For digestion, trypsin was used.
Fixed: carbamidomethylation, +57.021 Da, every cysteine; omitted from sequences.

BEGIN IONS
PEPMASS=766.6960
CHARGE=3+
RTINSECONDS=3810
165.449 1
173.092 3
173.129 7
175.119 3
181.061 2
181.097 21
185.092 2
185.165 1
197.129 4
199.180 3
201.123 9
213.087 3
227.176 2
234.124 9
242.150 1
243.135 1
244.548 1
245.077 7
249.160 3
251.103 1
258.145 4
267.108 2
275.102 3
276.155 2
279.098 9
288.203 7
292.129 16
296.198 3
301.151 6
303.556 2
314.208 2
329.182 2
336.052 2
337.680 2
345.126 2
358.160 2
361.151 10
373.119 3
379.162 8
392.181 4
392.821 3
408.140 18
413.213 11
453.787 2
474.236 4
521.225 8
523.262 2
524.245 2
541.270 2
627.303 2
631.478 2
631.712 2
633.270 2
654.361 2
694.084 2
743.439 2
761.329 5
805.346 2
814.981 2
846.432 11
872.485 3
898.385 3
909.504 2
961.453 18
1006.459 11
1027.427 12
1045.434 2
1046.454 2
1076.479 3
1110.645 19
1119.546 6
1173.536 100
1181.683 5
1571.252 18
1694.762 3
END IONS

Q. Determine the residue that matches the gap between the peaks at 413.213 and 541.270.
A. Gap: 128.057 | Match: glutamine (Q) | Residue mass: 128.059

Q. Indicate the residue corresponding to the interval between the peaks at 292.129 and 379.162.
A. The step is 87.033; serine (S) has residue mass 87.032 and matches it.

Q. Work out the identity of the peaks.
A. 276.155 y2, 413.213 y3, 541.270 y4, 654.361 y5, 961.453 y7, 1076.479 y8, 1173.536 y9, 292.129 b2, 379.162 b3, 258.145 y2-H2O, 523.262 y4-H2O, 524.245 y4-NH3, 275.102 b2-NH3, 361.151 b3-H2O, 474.236 b4-H2O, 173.129 SL-CO internal, 185.092 PD-CO internal, 199.180 LI-CO internal, 201.123 SL internal, 213.087 PD internal, 227.176 LI internal, 242.150 LQ internal, 243.135 EI internal, 245.077 DE internal, 251.103 YD-CO internal, 267.108 HE internal, 279.098 YD internal, 296.198 SLI-H2O internal, 314.208 SLI internal, 329.182 QSL internal, 358.160 DEI internal, 373.119 PDC internal, 392.181 IYD internal, 408.140 YDE internal, 521.225 IYDE internal, 633.270 PDCFL internal, 761.329 PDCFLQ internal

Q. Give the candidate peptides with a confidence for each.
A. YQSLIYDEIPDCFLQHEK
Reliability: 99%
Probable second peptide in the scan: TAQLLCPSSWIEK/2 at m/z 766.89, with 173.092 b2, 301.151 b3, 846.432 y7, 1006.459 y8, 1119.546 y9